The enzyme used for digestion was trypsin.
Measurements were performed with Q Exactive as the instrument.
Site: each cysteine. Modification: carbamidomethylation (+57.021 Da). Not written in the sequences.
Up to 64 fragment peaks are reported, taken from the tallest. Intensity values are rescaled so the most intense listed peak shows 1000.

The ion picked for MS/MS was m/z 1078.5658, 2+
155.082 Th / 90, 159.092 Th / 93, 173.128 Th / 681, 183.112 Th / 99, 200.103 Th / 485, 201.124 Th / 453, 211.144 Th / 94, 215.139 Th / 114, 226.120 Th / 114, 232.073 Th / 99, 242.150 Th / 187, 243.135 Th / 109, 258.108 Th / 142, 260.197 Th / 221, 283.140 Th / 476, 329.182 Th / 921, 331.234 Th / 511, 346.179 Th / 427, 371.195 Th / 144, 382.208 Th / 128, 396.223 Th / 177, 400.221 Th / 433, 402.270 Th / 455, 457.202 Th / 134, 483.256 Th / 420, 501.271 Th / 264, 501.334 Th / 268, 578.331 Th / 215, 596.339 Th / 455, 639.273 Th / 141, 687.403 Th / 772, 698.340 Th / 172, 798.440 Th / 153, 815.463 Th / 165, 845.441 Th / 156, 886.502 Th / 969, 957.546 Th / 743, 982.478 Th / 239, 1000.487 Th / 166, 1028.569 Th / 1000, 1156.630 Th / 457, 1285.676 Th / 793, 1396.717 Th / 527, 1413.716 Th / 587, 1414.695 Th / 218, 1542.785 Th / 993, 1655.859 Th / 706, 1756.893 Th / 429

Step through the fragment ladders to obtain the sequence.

The neutral mass of the precursor (m/z 1078.5658, 2+) is 2155.117 Da.

y-ion series, C-terminus onward, starting at 19.018 (water plus a proton):
y2 260.197: +241.179 = a gap (could be K + L/I, in either order)
y3 331.234: +71.037 = A
y4 402.270: +71.036 = A
y5 501.334: +99.064 = V
y? 687.403: +186.069 = a gap (could be W, or A + D, or E + G, in either order)
y? 815.463: +128.060 = Q
y? 886.502: +71.039 = A
y? 957.546: +71.044 = A
y? 1028.569: +71.023 = A
y? 1156.630: +128.061 = Q
y? 1285.676: +129.046 = E
y? 1413.716: +128.040 = Q
y? 1655.859: +242.143 = a gap (could be E + L/I, or K + N, in either order)
y? 1756.893: +101.034 = T
Whole peptide (MH+) minus the last y ion: 399.23 = an open gap

b series read N-terminus first; origin at a proton (1.007):
b2 201.124: +200.117 = a gap (could be L/I + S, or T + V, in either order)
b3 329.182: +128.058 = Q
b4 400.221: +71.039 = A
b5 501.271: +101.050 = T
b? 1000.487: +499.216 = an open gap

Reading, N- to C-terminus: {200.117}QAT{242.143}QEQAAAQ{186.069}VAA{241.179} (unresolved stretches are given as masses).

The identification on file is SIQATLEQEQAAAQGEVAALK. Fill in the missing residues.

The gap of 200.117 is SI, calculated 200.116.
The gap of 242.143 is LE, calculated 242.127.
The gap of 186.069 is GE, calculated 186.064.
The gap of 241.179 is LK, calculated 241.179.
Whole peptide: calculated 2155.112 Da, measured 2155.117.

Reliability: 99%
Fragment ions: y11 at 1028.57 | y15 at 1542.79 | y9 at 886.50 | b3 at 329.18 | y13 at 1285.68 | y7 at 687.40 | y10 at 957.55 | y16 at 1655.86 | a2 at 173.13 | y14 at 1413.72 | y14-NH3 at 1396.72 | y3 at 331.23 | internal QA at 200.10 | y12 at 1156.63 | b6-H2O at 596.34 | y4 at 402.27 | b2 at 201.12 | b4 at 400.22 | y17 at 1756.89 | b5-H2O at 483.26 | y5 at 501.33 | b5 at 501.27 | b9-H2O at 982.48 | y2 at 260.20 | internal IQ at 242.15 | b9 at 1000.49 | y8 at 815.46 | y8-NH3 at 798.44 | internal LEQ at 371.20 | internal EQ at 258.11 | internal QEQA at 457.20 | b4-H2O at 382.21 | internal TL at 215.14 | internal LE at 243.14 | b2-H2O at 183.11